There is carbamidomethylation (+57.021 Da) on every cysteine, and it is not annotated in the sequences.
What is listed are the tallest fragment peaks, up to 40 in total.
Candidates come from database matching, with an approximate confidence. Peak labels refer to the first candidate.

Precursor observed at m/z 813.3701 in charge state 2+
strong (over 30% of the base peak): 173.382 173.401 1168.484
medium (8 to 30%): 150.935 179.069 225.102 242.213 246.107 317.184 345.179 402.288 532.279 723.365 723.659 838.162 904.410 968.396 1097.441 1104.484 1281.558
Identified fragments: y4 532.279, y8 968.396, y9 1097.441, y10 1168.484, y11 1281.558, b3 246.107, b4 345.179, y10-CH4SO 1104.484, a4 317.184
Proposed peptides:
1. TSGVIAESSM[Oxidation]DEVER (90%)
Modified residues: oxidation on M10
Chemical formula: C64H108N18O29S
Theoretical neutral mass: 1624.7250 Da
Error: +0.4 ppm
Backbone bonds with an ion: 6 of 14
Source protein: Uncharacterized protein (FEAC_13850, A0A0D8FUC5)
Position in protein: 155-169
Species: Ferrimicrobium acidiphilum
Peptide ends: one end was not made by the enzyme
Order taken from the database: T1-G3, S8-D11, E12-R15

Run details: organism=Ferrimicrobium acidiphilum DSM 19497. Conditions of this sample: run type: fraction series; strain: DSM 19497; material: cells; fraction: basic reverse phase fraction 02. Proteins were proteolysed with trypsin. Fragmentation was carried out by HCD, with Orbitrap Fusion as the instrument.